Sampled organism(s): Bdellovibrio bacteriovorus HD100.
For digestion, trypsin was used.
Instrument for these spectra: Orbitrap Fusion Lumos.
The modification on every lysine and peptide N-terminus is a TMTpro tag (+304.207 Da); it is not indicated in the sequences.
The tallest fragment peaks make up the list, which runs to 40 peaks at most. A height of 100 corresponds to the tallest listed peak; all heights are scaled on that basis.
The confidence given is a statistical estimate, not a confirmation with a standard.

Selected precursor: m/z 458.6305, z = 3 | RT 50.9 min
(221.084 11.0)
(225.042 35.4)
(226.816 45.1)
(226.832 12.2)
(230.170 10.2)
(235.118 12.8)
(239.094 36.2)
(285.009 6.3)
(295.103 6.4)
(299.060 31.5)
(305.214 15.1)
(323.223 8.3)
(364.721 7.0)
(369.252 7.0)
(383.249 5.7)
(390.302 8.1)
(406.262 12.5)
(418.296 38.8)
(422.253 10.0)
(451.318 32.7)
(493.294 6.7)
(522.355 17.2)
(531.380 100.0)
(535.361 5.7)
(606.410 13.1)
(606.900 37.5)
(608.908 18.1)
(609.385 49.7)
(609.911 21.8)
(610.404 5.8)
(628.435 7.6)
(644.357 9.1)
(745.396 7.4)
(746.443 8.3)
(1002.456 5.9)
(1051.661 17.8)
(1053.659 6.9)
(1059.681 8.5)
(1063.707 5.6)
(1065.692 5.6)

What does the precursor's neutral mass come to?
1372.870 Da; that is (m/z − 1.00728) times 3.

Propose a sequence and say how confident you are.
LLPHSAK
Confidence: high
Could also be: none

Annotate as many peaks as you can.
235.12 -> int PH | 305.21 -> tag ion | 364.72 -> y_4-H2O^2+ | 383.25 -> b_4^2+ | 390.30 -> a_1 | 418.30 -> b_1 | 422.25 -> y_5^2+ | 451.32 -> y_1 | 522.36 -> y_2 | 531.38 -> b_2 | 609.39 -> y_3 | 628.44 -> b_3 | 746.44 -> y_4

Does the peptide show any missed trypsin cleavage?
There are none.

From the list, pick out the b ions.
b1, b2, b3 and b4.

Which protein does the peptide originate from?
Peptidase C39-like domain-containing protein (Bd0730, Q6MPV9), residues 237 to 243.

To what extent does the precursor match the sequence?
By calculation the m/z is 458.6302, which means an error of +0.7 ppm.